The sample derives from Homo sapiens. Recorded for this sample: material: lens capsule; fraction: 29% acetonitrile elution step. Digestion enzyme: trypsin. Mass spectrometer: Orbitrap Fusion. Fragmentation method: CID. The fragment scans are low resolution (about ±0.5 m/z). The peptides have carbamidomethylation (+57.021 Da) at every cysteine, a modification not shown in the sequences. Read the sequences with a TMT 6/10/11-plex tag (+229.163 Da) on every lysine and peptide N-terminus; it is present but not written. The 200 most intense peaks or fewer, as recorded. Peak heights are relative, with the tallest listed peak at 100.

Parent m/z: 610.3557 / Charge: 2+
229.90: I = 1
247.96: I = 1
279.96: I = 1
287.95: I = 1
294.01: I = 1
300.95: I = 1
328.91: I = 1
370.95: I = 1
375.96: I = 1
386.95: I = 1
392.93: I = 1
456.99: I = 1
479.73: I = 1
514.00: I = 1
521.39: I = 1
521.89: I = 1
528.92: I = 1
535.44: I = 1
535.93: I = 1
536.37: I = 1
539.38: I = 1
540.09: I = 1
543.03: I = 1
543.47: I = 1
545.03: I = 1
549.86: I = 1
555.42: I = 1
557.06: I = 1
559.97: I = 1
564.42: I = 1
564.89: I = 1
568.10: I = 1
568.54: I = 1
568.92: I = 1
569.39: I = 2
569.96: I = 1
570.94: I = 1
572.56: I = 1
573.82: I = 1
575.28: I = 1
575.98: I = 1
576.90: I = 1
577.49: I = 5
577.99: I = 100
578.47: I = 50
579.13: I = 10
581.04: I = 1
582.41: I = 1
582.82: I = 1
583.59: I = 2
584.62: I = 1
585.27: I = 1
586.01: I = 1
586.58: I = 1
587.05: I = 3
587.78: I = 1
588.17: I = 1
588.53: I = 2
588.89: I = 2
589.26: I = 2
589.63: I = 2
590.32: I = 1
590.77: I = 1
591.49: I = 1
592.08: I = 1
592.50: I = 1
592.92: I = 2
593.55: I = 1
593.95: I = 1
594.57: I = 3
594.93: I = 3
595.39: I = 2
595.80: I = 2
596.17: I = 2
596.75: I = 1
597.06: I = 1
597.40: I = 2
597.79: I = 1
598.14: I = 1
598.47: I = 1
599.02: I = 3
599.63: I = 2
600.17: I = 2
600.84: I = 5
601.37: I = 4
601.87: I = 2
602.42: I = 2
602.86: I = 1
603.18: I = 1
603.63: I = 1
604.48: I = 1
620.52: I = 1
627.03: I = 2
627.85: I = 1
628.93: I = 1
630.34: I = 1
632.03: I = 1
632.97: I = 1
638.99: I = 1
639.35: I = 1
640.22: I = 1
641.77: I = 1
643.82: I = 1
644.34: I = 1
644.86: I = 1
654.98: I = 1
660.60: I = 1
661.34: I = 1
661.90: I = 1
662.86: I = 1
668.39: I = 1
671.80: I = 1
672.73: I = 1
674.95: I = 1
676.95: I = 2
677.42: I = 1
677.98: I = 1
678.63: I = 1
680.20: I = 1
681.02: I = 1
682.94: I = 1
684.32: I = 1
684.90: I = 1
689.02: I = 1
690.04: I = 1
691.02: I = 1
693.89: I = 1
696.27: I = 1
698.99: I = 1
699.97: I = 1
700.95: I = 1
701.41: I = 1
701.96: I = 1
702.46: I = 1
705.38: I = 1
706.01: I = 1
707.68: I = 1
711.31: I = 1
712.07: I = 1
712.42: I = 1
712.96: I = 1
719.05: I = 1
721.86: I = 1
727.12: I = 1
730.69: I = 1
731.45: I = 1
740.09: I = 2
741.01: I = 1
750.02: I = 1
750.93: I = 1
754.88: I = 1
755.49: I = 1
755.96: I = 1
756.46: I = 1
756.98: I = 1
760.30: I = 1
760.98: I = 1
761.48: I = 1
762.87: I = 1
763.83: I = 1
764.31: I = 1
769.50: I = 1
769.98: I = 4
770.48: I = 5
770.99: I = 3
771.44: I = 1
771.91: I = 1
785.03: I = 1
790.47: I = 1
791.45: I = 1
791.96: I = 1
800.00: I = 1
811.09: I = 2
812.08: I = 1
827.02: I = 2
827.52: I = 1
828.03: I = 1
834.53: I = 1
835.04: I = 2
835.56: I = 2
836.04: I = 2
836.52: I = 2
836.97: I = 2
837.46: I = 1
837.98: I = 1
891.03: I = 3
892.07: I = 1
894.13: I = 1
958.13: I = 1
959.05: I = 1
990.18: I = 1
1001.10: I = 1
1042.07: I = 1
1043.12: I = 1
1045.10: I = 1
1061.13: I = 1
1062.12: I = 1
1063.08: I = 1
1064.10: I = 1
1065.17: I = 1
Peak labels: -
Leading candidate: no peptide assigned